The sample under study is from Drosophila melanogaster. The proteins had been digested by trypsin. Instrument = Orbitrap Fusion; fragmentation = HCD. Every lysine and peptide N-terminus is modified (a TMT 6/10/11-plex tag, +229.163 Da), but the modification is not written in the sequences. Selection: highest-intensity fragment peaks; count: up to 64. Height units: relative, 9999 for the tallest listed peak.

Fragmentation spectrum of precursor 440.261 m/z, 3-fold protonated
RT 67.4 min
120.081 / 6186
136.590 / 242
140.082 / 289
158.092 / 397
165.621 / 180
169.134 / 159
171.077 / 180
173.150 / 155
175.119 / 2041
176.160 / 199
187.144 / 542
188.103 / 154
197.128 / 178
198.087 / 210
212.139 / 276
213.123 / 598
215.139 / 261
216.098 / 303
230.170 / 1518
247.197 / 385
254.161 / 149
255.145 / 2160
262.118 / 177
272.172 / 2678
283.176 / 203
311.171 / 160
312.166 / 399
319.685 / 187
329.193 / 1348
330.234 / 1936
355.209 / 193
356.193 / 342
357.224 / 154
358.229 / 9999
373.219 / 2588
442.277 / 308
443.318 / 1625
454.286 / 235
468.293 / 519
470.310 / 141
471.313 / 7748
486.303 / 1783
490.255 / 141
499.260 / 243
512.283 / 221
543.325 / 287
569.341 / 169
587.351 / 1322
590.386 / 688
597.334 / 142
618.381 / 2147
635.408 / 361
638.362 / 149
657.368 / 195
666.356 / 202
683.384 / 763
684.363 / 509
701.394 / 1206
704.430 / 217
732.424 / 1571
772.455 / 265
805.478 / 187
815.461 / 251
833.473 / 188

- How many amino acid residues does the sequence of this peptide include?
  It contains 9 residues.

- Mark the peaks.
  y1 (175.119); y2 (272.172); y2++ (136.590); y3 (373.219); y4 (486.303); y5 (587.351); y6 (701.394); b1 (358.229); b2 (471.313); b3 (618.381); b4 (732.424); b5 (833.473); y1-NH3 (158.092); y2-H2O (254.161); y2-NH3 (255.145); y3-H2O (355.209); y3-NH3 (356.193); y4-H2O (468.293); y5-H2O (569.341); y6-H2O (683.384); y6-NH3 (684.363); b2-NH3 (454.286); b5-H2O (815.461); a1 (330.234); a2 (443.318); a3 (590.386); a4 (704.430); a5 (805.478); internal TL-CO (187.144); internal NT-CO (188.103); internal TL-H2O (197.128); internal NT-H2O (198.087); internal TL (215.139); internal NT (216.098); internal FN (262.118); F immonium (120.081); cleaved tag (230.170)

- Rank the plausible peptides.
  {"QLFNTLTPR": "99%"}

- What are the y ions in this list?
  y1, y2, y3, y4, y5 and y6.